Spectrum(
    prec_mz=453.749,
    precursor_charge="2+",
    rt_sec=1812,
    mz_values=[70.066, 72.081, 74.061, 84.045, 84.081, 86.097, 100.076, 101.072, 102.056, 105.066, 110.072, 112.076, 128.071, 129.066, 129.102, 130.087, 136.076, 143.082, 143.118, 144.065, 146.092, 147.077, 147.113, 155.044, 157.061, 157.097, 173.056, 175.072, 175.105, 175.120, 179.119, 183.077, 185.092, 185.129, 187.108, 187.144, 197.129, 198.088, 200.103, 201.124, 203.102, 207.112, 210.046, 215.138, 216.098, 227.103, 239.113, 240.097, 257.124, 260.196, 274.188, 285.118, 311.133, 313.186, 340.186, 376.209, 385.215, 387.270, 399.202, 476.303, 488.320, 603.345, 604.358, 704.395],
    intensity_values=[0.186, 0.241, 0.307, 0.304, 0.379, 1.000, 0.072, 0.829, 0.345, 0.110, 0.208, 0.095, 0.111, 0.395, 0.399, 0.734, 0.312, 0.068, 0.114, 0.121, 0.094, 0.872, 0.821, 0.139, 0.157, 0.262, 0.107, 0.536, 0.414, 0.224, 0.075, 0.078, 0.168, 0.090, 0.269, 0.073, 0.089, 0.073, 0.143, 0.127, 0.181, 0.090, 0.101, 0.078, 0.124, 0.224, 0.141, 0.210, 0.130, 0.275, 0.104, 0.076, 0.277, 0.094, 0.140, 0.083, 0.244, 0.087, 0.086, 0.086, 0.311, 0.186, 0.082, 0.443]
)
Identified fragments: y1 (175.120); y2 (274.188); y3 (387.270); y4 (488.320); y5 (603.345); y6 (704.395); b2 (203.102); b2-H2O (185.092); a1 (74.061); a2 (175.105); V immonium (72.081); L/I immonium (86.097)
Proposed sequence: TTTDTIVR
Confidence: 0.99
Mods: none; Elemental formula: C37H67N11O15; Calculated monoisotopic mass: 905.4818 Da; Explained intensity: 24%; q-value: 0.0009; Measured neutral mass: 905.483 Da; Order not shown by the fragments: none

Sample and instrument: Species listed for the study: Caenorhabditis elegans and Homo sapiens. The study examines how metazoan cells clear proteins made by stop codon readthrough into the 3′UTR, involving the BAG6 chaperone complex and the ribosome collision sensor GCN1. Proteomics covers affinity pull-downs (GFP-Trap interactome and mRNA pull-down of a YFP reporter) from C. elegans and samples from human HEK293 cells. The digestion used trypsin. The measurements used Q Exactive HF as the mass spectrometer and HCD for fragmentation.